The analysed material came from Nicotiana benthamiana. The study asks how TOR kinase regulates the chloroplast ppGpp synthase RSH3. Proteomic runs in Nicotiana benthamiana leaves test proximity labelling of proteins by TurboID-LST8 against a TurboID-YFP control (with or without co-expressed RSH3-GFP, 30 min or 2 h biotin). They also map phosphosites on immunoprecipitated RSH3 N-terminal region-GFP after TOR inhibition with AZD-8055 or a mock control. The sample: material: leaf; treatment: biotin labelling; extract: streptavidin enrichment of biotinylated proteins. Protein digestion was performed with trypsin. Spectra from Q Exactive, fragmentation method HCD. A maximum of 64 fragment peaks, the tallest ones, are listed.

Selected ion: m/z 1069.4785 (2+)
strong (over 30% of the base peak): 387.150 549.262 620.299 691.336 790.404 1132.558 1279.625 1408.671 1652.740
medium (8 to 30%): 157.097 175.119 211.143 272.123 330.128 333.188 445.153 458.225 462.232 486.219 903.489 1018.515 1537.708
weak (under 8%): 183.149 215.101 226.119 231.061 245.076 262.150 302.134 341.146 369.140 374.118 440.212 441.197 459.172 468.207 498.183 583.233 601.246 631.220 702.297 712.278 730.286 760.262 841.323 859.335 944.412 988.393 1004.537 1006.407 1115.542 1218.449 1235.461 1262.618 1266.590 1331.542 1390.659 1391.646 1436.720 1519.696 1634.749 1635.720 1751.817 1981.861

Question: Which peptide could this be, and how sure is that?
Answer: GVDDVDEEFNDLVAASEASR (prob. 99%)

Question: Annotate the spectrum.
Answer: 691.336: y7; 1652.740: y15; 1279.625: y12; 1132.558: y11; 1408.671: y13; 790.404: y8; 549.262: y5; 620.299: y6; 387.150: b4; 903.489: y9; 1537.708: y14; 1018.515: y10; 458.225: a5; 486.219: b5; 157.097: b2; 333.188: y3; 462.232: y4; 272.123: b3; 330.128: VDD internal; 175.119: y1; 445.153: DDVD internal; 262.150: y2; 730.286: b7; 1751.817: y16; 601.246: b6; 859.335: b8; 1519.696: y14-H2O; 1635.720: y15-NH3; 1006.407: b9; 1391.646: y13-NH3; 468.207: b5-H2O; 369.140: b4-H2O; 841.323: b8-H2O; 231.061: DD internal; 583.233: b6-H2O; 712.278: b7-H2O; 1390.659: y13-H2O; 215.101: VD internal; 1218.449: b11-NH3; 1235.461: b11; 245.076: DE internal; 374.118: DEE internal; 1115.542: y11-NH3; 702.297: a7; 459.172: DVDE internal; 988.393: b9-H2O; 1981.861: y18

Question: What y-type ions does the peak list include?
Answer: y1, y2, y3, y4, y5, y6, y7, y8, y9, y10, y11, y12, y13, y14, y15, y16 and y18.

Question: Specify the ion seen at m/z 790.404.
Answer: You are looking at y8 at m/z 790.404, which corresponds to the last 8 residues (VAASEASR), charge 1+.

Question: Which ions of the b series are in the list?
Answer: b2, b3, b4, b5, b6, b7, b8, b9 and b11.

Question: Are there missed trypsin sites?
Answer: None present.